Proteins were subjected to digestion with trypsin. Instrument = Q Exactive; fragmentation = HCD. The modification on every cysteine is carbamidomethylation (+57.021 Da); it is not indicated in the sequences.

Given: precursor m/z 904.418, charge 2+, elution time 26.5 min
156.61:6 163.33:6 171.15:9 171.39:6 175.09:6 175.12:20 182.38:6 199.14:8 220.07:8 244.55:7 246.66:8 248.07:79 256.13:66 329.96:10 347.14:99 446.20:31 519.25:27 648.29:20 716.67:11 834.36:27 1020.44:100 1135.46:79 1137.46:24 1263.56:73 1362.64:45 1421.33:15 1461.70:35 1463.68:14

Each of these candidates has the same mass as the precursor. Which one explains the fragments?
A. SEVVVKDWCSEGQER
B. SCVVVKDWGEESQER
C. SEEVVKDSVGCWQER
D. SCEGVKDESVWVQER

Option: B; peptide: SCVVVKDWGEESQER. Matching the b and y ions to the spectrum gives 1 for A, 12 for B, 1 for C and 2 for D.

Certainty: 0.99
Peak annotations: 175.12 y1 | 519.25 y4 | 648.29 y5 | 834.36 y7 | 1020.44 y8 | 1135.46 y9 | 1263.56 y10 | 1362.64 y11 | 1461.70 y12 | 248.07 b2 | 347.14 b3 | 446.20 b4 | 220.07 a2 | 171.15 internal VV-28 | 199.14 internal VV